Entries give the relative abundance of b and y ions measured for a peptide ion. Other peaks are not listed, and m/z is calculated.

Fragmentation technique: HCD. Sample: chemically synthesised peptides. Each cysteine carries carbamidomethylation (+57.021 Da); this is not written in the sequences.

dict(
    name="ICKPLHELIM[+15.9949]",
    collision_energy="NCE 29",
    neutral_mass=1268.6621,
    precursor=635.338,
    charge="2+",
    mz_array=[166.05,274.12,279.14,392.22,402.22,439.73,496.27,498.78,499.27,521.26,552.82,578.80,612.35,658.32,749.41,771.41,868.46,878.46,991.54,996.55,1104.62,1156.59],
    intensity_array=[90,86,61,10,8,35,84,19,6,9,41,48,7,47,15,4,100,27,51,54,40,13],
    annotation=["y1","b2","y2","y3","b3","b7^2+","b8^2+","y8^2+","b4","y4","b9^2+","y9^2+","b5","y5","b6","y6","y7","b7","b8","y8","b9","y9"]
)

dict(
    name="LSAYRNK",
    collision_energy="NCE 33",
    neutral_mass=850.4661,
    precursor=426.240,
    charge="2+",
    mz_array=[147.11,201.12,261.16,290.66,326.18,369.70,417.26,580.32,591.32,651.36,705.37,738.39],
    intensity_array=[12,11,3,2,10,19,5,24,2,54,2,100],
    annotation=["y1","b2","y2","y4^2+","y5^2+","y6^2+","y3","y4","b5","y5","b6","y6"]
)

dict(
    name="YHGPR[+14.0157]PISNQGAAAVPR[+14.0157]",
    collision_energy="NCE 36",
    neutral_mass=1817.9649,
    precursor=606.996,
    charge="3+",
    mz_array=[189.13,286.19,301.13,358.15,385.26,418.23,456.29,518.77,527.33,582.80,597.83,598.37,611.31,646.83,655.39,731.42,759.93,783.45,828.46,835.46,922.49,984.52,1036.53,1194.66],
    intensity_array=[18,16,66,9,7,2,25,5,34,6,3,16,11,3,42,18,100,7,2,2,2,5,10,10],
    annotation=["y1","y2","b2","b3","y3","b7^2+","y4","b9^2+","y5","b10^2+","y12^2+","y6","b11^2+","b12^2+","y7","y14^2+","y15^2+","y8","y16^2+","b7","b8","y10","b9","y12"]
)

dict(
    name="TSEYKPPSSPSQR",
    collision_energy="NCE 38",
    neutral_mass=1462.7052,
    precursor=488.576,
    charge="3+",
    mz_array=[175.12,189.09,244.13,287.65,303.18,318.13,379.69,390.21,428.22,487.26,492.27,574.29,645.30,661.33,706.34,758.38,855.43,983.53],
    intensity_array=[9,23,12,1,3,2,19,13,65,33,4,14,2,18,2,42,100,2],
    annotation=["y1","b2","y4^2+","y5^2+","y2","b3","y7^2+","y3","y8^2+","y4","y9^2+","y5","b12^2+","y6","b6","y7","y8","y9"]
)

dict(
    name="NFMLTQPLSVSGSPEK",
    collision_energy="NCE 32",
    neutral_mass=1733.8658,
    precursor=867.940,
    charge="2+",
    mz_array=[147.11,262.12,276.16,373.21,393.16,460.24,500.77,506.24,517.26,604.29,607.29,703.36,735.35,790.39,903.48,1000.53,1128.59,1229.64,1342.72,1473.76],
    intensity_array=[3,53,1,20,75,5,2,10,8,24,6,9,2,19,18,100,11,33,16,14],
    annotation=["y1","b2","y2","y3","b3","y4","y10^2+","b4","y5","y6","b5","y7","b6","y8","y9","y10","y11","y12","y13","y14"]
)